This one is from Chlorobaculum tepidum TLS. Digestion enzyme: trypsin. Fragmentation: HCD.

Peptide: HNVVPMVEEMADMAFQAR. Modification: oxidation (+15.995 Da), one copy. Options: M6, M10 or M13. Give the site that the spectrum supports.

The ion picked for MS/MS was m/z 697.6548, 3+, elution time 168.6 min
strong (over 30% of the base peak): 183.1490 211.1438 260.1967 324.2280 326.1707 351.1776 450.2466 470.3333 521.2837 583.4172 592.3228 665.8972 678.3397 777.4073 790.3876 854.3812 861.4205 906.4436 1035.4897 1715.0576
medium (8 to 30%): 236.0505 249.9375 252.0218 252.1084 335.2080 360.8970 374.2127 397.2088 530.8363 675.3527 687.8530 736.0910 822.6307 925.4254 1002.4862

Modification at M13 explains y7 at 854.3812 and y8 at 925.4254; modification at M10 does not. b6 at 678.3397, b7 at 777.4073 and b9 at 1035.4897 will fit M13 but will not fit M6. The peptide is HNVVPMVEEMADM[Oxidation]AFQAR; the site is M13.

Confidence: secure
Peak assignments:
- 252.11: b2
- 351.18: b3
- 374.21: y3
- 450.25: b4
- 521.28: y4
- 592.32: y5
- 675.35: y6-CH4SO
- 678.34: b6
- 777.41: b7
- 790.39: y7-CH4SO
- 854.38: y7
- 861.42: y8-CH4SO
- 906.44: b8
- 925.43: y8
- 1035.49: b9